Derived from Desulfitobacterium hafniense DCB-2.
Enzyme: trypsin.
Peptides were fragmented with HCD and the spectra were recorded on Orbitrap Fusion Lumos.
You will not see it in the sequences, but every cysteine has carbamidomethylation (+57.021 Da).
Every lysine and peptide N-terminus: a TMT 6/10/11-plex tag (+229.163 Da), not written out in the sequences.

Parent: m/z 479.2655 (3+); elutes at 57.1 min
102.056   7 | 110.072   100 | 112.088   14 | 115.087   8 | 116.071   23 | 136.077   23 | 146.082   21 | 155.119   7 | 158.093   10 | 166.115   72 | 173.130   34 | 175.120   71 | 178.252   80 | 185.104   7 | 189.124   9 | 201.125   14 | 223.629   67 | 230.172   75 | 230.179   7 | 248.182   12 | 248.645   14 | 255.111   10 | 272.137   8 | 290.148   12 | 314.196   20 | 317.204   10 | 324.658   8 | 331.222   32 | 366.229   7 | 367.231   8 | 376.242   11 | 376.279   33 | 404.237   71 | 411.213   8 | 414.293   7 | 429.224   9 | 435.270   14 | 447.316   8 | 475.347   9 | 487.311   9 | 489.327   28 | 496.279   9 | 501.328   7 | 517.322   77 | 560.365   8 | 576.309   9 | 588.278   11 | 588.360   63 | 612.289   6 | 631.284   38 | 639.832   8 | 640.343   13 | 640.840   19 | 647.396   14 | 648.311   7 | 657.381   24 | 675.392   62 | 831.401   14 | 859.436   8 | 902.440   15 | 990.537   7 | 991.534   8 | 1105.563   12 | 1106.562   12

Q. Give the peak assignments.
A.
175.120	y1 +R
331.222	y2 +R
166.115	y2(2+)
223.629	y3(2+) +D
648.311	y5 +SD
324.658	y5(2+)
317.204	b1 +S
404.237	b2 +S
517.322	b3 +I
588.360	b4 +A
675.392	b5 +S
990.537	b8 +ISD
1105.563	b9 +D
158.093	y1-17
314.196	y2-17
429.224	y3-17
272.137	y4-18(2+)
631.284	y5-17
831.401	y7-17
902.440	y8-17
657.381	b5-18
376.242	a2
489.327	a3
560.365	a4
647.396	a5
173.130	internal SI-28
201.125	internal SI
112.088	R-17 immonium
230.172	intact tag
991.534	b8 iso1
1106.562	b9 iso1

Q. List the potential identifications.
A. SSIASISDDRR
P(correct): 99%

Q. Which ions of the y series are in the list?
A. y1, y2, y3 and y5.

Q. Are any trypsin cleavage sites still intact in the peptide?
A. n = 1; after R10.